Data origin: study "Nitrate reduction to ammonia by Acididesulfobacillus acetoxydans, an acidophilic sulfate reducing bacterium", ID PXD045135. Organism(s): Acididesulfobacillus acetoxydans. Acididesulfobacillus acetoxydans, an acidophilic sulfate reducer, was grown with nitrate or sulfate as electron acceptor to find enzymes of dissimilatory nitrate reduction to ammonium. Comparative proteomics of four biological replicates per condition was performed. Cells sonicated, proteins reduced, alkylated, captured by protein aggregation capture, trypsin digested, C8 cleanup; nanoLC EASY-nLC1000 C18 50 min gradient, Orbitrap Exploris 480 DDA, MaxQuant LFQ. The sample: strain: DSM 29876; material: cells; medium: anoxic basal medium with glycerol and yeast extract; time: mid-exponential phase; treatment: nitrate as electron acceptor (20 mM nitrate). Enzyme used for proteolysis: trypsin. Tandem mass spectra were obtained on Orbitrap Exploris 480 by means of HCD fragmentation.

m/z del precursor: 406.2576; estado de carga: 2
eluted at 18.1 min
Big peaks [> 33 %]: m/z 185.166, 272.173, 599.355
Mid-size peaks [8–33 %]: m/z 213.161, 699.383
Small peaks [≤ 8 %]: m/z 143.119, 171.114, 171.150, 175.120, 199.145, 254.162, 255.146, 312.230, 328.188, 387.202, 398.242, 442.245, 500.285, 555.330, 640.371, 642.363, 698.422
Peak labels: 175.120 (y1), 272.173 (y2), 387.202 (y3), 500.285 (y4), 599.355 (y5), 698.422 (y6), 213.161 (b2), 312.230 (b3), 254.162 (y2-H2O), 255.146 (y2-NH3), 185.166 (a2), 171.150 (internal VV-CO), 199.145 (internal VV), 328.188 (internal VLD)
Best candidate: LVVLDPR (0.99)
Modified residues: none | Chemical formula: C37H66N10O10 | Theoretical neutral mass: 810.4963 Da | Precursor mass error: +5.3 ppm | Intensity explained: 87% | From protein: Dimethyl sulfoxide reductase DmsA (DEACI_1722, A0A8S0WHC7) | Position in protein: 263-269 | Neutral mass: 810.501 Da | Order not shown by the fragments: none